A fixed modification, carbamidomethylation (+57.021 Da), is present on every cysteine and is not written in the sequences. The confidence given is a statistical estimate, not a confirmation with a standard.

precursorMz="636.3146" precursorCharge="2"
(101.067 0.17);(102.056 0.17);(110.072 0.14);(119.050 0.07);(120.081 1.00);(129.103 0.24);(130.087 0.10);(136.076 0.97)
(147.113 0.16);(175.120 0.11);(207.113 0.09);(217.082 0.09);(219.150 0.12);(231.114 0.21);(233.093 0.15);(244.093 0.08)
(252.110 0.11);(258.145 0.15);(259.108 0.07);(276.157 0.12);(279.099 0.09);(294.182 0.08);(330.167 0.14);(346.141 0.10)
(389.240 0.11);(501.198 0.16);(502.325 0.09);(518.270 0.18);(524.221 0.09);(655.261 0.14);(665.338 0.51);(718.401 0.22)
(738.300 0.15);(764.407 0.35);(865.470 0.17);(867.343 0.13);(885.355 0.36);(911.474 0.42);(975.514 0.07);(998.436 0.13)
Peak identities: y1+ 147.113 | y2+ 276.157 | y3+ 389.240 | y4+ 502.325 | y6+ 718.401 | y7+ 865.470 | b2+ 279.099 | y1-H2O+ 129.103 | y1-NH3+ 130.087 | y2-H2O+ 258.145 | y8-H2O+ 975.514 | int. SE 217.082 | int. DQ 244.093 | int. SEL 330.167 | imm E 102.056 | imm F 120.081 | imm Y 136.076
Top candidate: YDQFSELIEK
Match probability: 99%
Modifications: none
Chemical formula: C58H86N12O20
Monoisotopic mass: 1270.6081 Da
Precursor error: +5.1 ppm
Matched intensity: 50%
Source protein: Cyclic nucleotide-binding domain protein (FUT82_03975, A0A0B7GWG4)
Observed mass: 1270.615 Da
Further peaks fit a co-eluting peptide: HNQSGMTEIFVFNQTR (3+, m/z 636.98): y1+ 175.120 | b2+ 252.110 | y4+ 518.270 | b5+ 524.221 | b6+ 655.261 | y5+ 665.338 | y6+ 764.407 | b8+ 885.355 | y7+ 911.474 | b9+ 998.436

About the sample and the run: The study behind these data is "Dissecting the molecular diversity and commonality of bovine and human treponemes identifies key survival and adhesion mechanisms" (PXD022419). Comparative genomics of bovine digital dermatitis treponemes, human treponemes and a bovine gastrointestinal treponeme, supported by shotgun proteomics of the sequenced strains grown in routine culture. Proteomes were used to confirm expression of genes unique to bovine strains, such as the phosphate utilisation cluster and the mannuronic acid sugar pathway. Sample conditions: material: cell pellet. Digestion protease: trypsin. Mass spectrometer used: Q Exactive.